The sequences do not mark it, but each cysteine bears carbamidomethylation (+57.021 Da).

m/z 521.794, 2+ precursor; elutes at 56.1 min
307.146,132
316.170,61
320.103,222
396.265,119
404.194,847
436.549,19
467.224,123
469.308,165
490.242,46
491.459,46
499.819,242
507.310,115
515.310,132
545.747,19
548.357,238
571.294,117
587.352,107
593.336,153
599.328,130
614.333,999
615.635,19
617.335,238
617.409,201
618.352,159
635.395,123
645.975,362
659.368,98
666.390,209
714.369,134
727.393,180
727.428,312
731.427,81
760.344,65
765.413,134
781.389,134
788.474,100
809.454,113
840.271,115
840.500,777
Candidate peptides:
1. AMLIPLPCK, probability 0.99
Mods: only the fixed ones
Formula: C47H83N11O11S2
Calculated mass: 1041.5715 Da
Explained intensity: 41%
From protein: Acetyl-coenzyme A synthetase (CHLRE_07g353450v5, A8JFR9)
Protein's organism: Chlamydomonas reinhardtii
Measured neutral mass: 1041.573 Da
Termini: one end was not made by the enzyme
Explained peaks: 307.15 -> y2 | 404.19 -> y3 | 614.33 -> y5 | 727.43 -> y6 | 840.50 -> y7 | 316.17 -> b3

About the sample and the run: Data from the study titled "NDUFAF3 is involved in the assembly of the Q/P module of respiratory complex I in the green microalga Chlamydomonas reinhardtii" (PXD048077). Organism of origin: Chlamydomonas reinhardtii. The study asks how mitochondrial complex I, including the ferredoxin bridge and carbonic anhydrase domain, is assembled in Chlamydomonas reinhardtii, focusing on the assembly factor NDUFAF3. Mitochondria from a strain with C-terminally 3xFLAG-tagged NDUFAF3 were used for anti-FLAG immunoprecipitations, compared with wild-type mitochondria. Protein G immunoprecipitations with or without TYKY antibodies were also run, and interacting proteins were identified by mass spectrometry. Sample conditions: material: purified mitochondria; extract: immunoprecipitation eluate. Enzyme used for proteolysis: trypsin. Run on Q Exactive.